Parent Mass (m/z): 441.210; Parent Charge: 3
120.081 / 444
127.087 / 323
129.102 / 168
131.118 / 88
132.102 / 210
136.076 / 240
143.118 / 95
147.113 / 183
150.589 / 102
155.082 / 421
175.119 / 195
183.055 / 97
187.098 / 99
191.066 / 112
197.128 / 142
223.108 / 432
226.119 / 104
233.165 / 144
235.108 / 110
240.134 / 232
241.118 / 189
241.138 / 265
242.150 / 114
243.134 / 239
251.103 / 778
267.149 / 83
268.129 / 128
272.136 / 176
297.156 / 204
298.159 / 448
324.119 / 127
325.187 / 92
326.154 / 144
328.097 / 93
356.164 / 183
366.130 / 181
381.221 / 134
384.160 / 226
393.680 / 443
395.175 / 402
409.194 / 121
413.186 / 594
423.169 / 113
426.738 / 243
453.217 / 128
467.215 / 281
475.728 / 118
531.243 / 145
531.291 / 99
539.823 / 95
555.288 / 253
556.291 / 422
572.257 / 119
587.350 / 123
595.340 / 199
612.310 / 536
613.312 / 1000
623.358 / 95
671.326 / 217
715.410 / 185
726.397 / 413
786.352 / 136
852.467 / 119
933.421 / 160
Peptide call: RDHYVDFQEL (99%)
Modified residues: none; Chemical formula: C59H84N16O19; Bonds covered: 8 of 9; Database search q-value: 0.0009; Observed mass: 1320.608 Da
Fragment assignments: 120.08 is imm(F), 393.68 is b6++, 467.22 is b7++, 136.08 is imm(Y), 243.13 is y2-H2O, 671.33 is b5, 132.10 is y1, 272.14 is b2, 933.42 is b7, 531.24 is b8++, 786.35 is b6, 409.19 is b3, 572.26 is b4

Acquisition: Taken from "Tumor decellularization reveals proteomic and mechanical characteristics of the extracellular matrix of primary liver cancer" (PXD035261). Derived from Homo sapiens. The study characterizes the extracellular matrix of primary liver cancers (hepatocellular carcinoma and cholangiocarcinoma) by decellularizing tumor and adjacent liver tissue and profiling the matrix proteome, alongside mechanical testing. Tumor and adjacent non-tumor matrix scaffolds from patients were analyzed by label-free proteomics, some with repeat injections. Digest: trypsin. For these measurements the instrument was Orbitrap Fusion Lumos and fragmentation was done by HCD.